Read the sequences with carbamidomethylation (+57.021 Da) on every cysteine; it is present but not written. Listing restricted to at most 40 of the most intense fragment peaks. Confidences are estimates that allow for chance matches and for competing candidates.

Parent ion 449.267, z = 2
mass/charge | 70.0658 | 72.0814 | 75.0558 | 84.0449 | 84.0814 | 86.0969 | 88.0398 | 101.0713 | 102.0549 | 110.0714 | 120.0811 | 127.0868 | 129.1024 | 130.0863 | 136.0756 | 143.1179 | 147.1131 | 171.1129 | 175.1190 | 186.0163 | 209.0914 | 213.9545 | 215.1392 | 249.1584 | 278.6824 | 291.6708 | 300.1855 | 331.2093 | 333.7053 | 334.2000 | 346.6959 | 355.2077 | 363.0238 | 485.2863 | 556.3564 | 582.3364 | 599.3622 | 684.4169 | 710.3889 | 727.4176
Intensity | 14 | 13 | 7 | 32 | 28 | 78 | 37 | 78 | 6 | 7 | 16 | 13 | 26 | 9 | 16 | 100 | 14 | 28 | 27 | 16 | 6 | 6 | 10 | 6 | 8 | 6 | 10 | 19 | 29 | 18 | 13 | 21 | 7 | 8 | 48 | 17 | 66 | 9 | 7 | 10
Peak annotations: {"175.1190": "y(1) +R", "331.2093": "y(3) +GV", "599.3622": "y(5) +PK(+43.01)", "300.1855": "y(5)++", "727.4176": "y(6) +Q", "171.1129": "b(2) +GI", "485.2863": "y(4)-NH3", "582.3364": "y(5)-NH3", "291.6708": "y(5)-NH3++", "710.3889": "y(6)-NH3", "143.1179": "a(2)", "70.0658": "imm P", "72.0814": "imm V", "84.0449": "imm Q-NH3", "86.0969": "imm L/I", "101.0713": "imm Q"}
Matches: {"GIQPK(+43.01)GVR": "90%"}
Chemical formula: C38H68N14O11 | Monoisotopic mass: 896.5192 Da | Matched intensity: 58% | Bond coverage: 4 of 7 | From protein: Uncharacterized protein (DPMN_118122, A0A9D4JN80) | Observed mass: 896.519 Da | Order not shown by the fragments: G1-I2, P4-K5, G6-V7

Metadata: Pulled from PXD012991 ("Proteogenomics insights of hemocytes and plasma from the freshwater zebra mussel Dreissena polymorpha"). This one is from Dreissena polymorpha. The protease here was trypsin. Spectra from Q Exactive.